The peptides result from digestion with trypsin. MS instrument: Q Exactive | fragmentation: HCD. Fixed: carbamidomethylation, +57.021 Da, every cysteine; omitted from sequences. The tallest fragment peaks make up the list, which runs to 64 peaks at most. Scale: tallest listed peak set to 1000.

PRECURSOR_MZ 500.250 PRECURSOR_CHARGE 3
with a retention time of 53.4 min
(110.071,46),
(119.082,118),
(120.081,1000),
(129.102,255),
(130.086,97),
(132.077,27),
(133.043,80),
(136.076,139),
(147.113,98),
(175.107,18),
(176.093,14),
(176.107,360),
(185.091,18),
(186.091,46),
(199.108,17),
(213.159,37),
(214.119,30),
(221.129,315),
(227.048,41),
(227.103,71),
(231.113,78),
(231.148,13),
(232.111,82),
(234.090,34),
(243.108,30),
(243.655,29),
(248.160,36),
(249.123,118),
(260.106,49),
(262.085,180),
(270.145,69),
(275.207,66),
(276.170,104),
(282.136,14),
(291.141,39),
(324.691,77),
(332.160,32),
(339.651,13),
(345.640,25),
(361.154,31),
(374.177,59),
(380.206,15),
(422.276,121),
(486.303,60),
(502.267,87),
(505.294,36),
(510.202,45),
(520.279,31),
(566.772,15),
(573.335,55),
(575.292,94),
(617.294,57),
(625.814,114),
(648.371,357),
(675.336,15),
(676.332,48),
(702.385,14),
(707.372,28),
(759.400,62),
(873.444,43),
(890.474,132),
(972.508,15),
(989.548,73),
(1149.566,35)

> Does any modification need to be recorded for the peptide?
No, none.

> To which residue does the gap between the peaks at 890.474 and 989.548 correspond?
The observed gap, 99.074, agrees with the residue mass of valine (V), 99.068.

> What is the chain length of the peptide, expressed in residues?
It has 12 residues.

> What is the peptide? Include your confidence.
FTTCVNQPEFKK
Est. probability: 99%

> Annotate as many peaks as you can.
120.08 = Imm-F; 648.37 = y5; 221.13 = a2; 129.10 = y1-H2O; 262.09 = int TC; 890.47 = y7; 422.28 = y3; 249.12 = b2; 625.81 = y10++; 276.17 = int FK; 147.11 = y1; 130.09 = y1-NH3; 575.29 = y9++; 502.27 = int PEFK; 232.11 = int CV-CO; 133.04 = Imm-C(cam); 231.11 = b2-H2O; 324.69 = y5++; 989.55 = y8; 227.10 = int PE; 275.21 = y2; 759.40 = y6-NH3; 617.29 = y10-NH3++; 260.11 = int CV; 676.33 = y11++; 510.20 = b4; 873.44 = y7-NH3; 1149.57 = y9; 234.09 = int TC-CO; 332.16 = b3-H2O; 361.15 = int TCV; 243.11 = int NQ; 214.12 = int VN; 199.11 = int PE-CO; 380.21 = y6-NH3++; 566.77 = y9-NH3++; 972.51 = y8-NH3

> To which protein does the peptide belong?
Elongation factor 1-gamma (NEMVEDRAFT_v1g178546, A7RIW1), residues 187 to 198.

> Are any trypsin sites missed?
1 missed, following K11.

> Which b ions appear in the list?
b2 and b4.

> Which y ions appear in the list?
y1, y2, y3, y5, y7, y8, y9, y10 and y11.